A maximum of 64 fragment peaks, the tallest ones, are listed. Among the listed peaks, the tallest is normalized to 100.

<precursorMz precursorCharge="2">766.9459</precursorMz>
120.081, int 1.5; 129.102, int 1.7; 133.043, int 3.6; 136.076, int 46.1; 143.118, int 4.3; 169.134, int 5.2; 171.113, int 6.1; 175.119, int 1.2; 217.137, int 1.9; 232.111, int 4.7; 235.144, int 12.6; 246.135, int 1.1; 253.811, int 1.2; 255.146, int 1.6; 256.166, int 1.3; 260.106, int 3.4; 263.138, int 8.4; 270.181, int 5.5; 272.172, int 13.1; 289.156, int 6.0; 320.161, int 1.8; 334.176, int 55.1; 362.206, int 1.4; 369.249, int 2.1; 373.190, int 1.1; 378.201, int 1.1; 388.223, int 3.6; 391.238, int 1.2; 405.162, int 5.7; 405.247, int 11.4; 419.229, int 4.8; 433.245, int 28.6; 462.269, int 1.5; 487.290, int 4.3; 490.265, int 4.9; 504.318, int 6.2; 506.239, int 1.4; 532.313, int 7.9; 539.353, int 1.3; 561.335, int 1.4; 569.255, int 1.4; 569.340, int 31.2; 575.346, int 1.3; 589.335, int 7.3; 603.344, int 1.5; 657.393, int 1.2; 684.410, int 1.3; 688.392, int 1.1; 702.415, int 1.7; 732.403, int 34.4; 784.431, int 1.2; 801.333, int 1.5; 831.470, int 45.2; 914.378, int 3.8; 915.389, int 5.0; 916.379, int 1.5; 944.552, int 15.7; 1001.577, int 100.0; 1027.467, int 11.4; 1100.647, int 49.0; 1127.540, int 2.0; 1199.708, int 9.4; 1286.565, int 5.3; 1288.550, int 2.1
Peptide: GIYVVGIVYPTVPR
Probability correct: 99%
Modifications: none
Formula: C74H117N17O18
Share of listed intensity explained: 84%
Source protein: Aminotransferase class I/classII large domain-containing protein (NEMVEDRAFT_v1g113623, A7SCT4)
Location: 363-376
Species: Nematostella vectensis
Ions assigned: 136.076 [Y immonium]; 143.118 [a2]; 171.113 [b2]; 175.119 [y1]; 235.144 [int YV-CO]; 255.146 [y2-NH3]; 256.166 [int VVG]; 263.138 [int YV]; 270.181 [int VGI]; 272.172 [y2]; 334.176 [b3]; 362.206 [int YVV]; 369.249 [int VVGI]; 405.247 [a4]; 419.229 [int YVVG]; 433.245 [b4]; 504.318 [a5]; 532.313 [b5]; 569.340 [y5]; 589.335 [b6]; 684.410 [b7-H2O]; 702.415 [b7]; 732.403 [y6]; 831.470 [y7]; 944.552 [y8]; 1001.577 [y9]; 1100.647 [y10]; 1199.708 [y11]

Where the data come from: Material from Nematostella vectensis was analysed. Digestion of the proteins employed trypsin. Instrument of acquisition: Q Exactive. Fragment m/z values are singly charged equivalents where a charge could be assigned, and as recorded otherwise.